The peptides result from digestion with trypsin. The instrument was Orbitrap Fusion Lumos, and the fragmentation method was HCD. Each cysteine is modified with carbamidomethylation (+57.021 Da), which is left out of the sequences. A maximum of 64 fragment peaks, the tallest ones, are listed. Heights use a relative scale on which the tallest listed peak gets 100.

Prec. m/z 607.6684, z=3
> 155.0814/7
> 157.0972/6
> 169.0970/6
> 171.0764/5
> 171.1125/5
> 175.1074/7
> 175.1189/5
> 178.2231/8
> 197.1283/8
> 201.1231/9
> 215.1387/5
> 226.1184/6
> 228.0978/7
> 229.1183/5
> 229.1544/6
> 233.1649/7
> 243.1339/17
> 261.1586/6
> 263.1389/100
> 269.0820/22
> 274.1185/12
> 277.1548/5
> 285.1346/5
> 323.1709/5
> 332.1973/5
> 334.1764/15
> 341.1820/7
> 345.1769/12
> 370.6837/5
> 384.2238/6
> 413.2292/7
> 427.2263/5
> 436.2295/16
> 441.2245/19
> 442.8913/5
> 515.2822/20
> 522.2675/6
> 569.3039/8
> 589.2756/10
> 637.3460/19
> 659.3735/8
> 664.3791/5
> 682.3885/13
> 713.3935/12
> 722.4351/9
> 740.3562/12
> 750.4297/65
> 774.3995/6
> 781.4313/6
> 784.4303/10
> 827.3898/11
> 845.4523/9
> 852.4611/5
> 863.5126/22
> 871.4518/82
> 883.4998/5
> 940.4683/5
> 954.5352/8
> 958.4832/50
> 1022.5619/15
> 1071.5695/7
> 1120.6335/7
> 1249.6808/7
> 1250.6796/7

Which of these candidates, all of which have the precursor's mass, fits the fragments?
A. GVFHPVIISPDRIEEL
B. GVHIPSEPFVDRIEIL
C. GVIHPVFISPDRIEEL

Final answer: A, GVFHPVIISPDRIEEL.

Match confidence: near certain
Assignments: y7 at 871.4518; b7 at 750.4297; y8 at 958.4832; b8 at 863.5126; b6 at 637.3460; b4 at 441.2245; y2-H2O at 243.1339; y7++ at 436.2295; internal PDRIEE at 740.3562; b15++ at 845.4523; a7 at 722.4351; internal IS at 201.1231; y5 at 659.3735; internal PV at 197.1283; a4 at 413.2292; y9 at 1071.5695; y6 at 774.3995; b2 at 157.0972; internal FH at 285.1346; y8-H2O at 940.4683; y7-H2O++ at 427.2263